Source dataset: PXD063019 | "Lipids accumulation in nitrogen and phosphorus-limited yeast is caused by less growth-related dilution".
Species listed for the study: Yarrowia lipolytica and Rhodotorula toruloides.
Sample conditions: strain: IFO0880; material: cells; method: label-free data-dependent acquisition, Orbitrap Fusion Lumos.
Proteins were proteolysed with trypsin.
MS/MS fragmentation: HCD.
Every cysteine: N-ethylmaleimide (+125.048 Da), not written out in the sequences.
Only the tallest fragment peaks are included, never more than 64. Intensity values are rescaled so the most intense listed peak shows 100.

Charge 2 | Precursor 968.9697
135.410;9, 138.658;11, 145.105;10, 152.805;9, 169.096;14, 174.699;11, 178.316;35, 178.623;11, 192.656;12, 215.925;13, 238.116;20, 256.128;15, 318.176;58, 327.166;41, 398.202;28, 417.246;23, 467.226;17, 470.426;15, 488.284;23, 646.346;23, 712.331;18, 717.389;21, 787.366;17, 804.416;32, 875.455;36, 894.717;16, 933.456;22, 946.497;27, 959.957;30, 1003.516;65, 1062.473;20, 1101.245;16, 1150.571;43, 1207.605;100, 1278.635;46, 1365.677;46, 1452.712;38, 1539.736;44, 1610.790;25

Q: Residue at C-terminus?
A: K, that is, lysine.

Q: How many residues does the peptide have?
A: Residues: 24.

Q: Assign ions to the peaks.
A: y4 318.176; y5 417.246; y6 488.284; y8 646.346; y9 717.389; y10 804.416; y11 875.455; y12 946.497; y13 1003.516; y14 1150.571; y15 1207.605; y16 1278.635; y17 1365.677; y18 1452.712; y19 1539.736; y20 1610.790; y23²⁺ 933.456; b2 169.096; b3 256.128; b4 327.166; b5 398.202; b10 787.366; b13 1062.473; b3-H2O 238.116; b6-H2O 467.226; b9-H2O 712.331; precursor-H2O²⁺ 959.957

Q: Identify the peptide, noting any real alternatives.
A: APSAASSSAGFGAASAGTAVGGGK (0.99)

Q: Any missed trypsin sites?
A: Zero.